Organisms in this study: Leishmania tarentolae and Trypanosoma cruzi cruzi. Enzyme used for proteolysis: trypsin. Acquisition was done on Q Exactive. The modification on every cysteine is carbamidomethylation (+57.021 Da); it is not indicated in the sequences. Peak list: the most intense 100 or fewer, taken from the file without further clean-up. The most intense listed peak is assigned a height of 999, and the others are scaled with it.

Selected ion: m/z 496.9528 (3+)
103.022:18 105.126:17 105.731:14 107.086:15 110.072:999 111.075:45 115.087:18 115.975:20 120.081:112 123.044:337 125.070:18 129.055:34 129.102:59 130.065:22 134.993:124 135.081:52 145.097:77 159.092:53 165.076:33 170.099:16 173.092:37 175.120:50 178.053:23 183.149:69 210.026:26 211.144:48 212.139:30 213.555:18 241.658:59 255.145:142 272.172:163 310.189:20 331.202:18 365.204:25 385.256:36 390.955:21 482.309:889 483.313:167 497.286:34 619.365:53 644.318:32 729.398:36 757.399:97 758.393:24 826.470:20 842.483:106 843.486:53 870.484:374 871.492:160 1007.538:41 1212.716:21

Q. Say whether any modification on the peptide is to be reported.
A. No, there is none to report.

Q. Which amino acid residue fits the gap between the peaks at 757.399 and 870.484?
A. They sit 113.085 apart, and that matches leucine or isoleucine (L/I) (residue mass 113.084).

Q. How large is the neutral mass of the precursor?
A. Applying (m/z − 1.00728) × 3 yields 1487.837 Da.

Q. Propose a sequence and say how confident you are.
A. TAWRELLHPLPR
Estimated probability: 0.99

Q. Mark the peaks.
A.
110.072,imm H
111.075,imm H M+1
145.097,a2
159.092,imm W
173.092,b2
175.120,y1
183.149,internal PL-CO
211.144,internal PL
241.658,y4++
255.145,y2-NH3
272.172,y2
310.189,y5++
385.256,y3
482.309,y4
483.313,y4 M+1
619.365,y5
644.318,b5
757.399,b6
842.483,a7
843.486,a7 M+1
870.484,b7
871.492,b7 M+1
1007.538,b8